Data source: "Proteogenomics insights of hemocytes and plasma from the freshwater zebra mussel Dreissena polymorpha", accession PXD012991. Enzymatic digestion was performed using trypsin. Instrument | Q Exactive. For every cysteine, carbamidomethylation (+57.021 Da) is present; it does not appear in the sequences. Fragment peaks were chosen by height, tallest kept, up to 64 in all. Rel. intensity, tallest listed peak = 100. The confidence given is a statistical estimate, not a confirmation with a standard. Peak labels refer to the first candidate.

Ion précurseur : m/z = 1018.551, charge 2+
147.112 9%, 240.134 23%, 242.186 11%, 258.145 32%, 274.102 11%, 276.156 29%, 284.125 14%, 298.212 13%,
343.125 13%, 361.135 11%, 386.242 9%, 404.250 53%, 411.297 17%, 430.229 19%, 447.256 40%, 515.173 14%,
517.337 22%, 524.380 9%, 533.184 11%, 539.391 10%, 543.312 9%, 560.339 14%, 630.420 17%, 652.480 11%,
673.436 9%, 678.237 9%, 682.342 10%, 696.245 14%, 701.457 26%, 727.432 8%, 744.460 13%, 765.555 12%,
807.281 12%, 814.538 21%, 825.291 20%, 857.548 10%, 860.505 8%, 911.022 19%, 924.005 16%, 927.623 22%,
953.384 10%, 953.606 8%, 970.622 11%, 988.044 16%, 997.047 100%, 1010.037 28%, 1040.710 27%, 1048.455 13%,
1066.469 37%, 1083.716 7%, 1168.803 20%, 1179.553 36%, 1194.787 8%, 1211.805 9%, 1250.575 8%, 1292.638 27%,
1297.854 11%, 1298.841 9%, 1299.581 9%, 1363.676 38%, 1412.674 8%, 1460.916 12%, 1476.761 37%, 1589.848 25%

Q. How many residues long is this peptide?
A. 18 amino acid residues.

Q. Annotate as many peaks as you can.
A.
ion	m/z
y1+ +K	147.112
y2+ +E	276.156
y3+ +K(carb)	447.256
y4+ +I	560.339
y6+ +AL	744.460
y7+ +L	857.548
y8+ +L	970.622
y9+ +L	1083.716
y10+ +K	1211.805
b3+ +GDT	274.102
b4+ +S	361.135
b6+ +GD	533.184
b7+ +Y	696.245
b8+ +E	825.291
b9+ +K	953.384
b10+ +L	1066.469
b11+ +L	1179.553
b12+ +L	1292.638
b13+ +A	1363.676
b13++	682.342
b14+ +L	1476.761
b15+ +I	1589.848
y2-H2O+	258.145
y3-NH3+	430.229
y4-NH3+	543.312
y6-NH3+	727.432
y8-NH3+	953.606
y10-NH3+	1194.787
y16-NH3++	924.005
b4-H2O+	343.125
b6-H2O+	515.173
b7-H2O+	678.237
b8-H2O+	807.281
b10-H2O+	1048.455
parent-NH3++	1010.037
int(KL)	242.186
int(LLA)	298.212
int(LLLA)	411.297

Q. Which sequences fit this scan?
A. GDTSGDYEKLLLALIK(carb)EK
Estimated confidence: strong, 90%